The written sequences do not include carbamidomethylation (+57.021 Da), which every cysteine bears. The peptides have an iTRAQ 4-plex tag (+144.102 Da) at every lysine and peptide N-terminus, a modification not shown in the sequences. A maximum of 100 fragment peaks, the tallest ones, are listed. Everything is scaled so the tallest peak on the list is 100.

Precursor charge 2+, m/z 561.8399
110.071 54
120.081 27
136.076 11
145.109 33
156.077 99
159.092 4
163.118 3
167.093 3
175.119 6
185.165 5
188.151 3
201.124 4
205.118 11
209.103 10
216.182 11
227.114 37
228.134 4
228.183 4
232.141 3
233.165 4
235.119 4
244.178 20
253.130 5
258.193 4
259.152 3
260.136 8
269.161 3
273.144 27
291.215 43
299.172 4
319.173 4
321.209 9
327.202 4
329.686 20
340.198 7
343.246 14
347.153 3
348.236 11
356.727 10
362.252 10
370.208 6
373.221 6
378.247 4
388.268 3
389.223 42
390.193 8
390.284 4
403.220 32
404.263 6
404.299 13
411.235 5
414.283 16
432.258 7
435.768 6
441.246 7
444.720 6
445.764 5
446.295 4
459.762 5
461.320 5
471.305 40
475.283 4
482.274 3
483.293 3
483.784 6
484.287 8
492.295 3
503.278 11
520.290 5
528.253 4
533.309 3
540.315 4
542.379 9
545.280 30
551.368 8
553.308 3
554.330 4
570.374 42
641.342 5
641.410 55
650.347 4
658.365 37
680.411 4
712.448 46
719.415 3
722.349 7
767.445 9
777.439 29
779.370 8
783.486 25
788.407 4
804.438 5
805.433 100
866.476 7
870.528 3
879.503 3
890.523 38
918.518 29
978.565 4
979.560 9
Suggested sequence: VVAGVAAALAH
Assignment confidence: 99%
Elemental formula: C48[13C]3H87N14[15N]O13
Calculated mass: 1121.6679 Da
Precursor mass error: -2.3 ppm
Bond coverage: 10 of 10
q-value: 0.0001
Neutral mass: 1121.665 Da
Termini: one end was not made by the enzyme
Order not fixed by the main ion series: none
Matched peaks:
156.077 y1
227.114 y2
340.198 y3
411.235 y4
482.274 y5
553.308 y6
879.503 y10
244.178 b1
343.246 b2
414.283 b3
471.305 b4
570.374 b5
641.410 b6
712.448 b7
783.486 b8
209.103 y2-H2O
216.182 a1
542.379 a5
228.134 int. VAG
299.172 int. AGVA
327.202 int. VAGV
110.071 imm. H
145.109 tag ion

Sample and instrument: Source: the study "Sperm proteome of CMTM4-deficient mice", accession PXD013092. The sample was obtained from Mus musculus. The digestion used trypsin. MS/MS acquired on Q Exactive.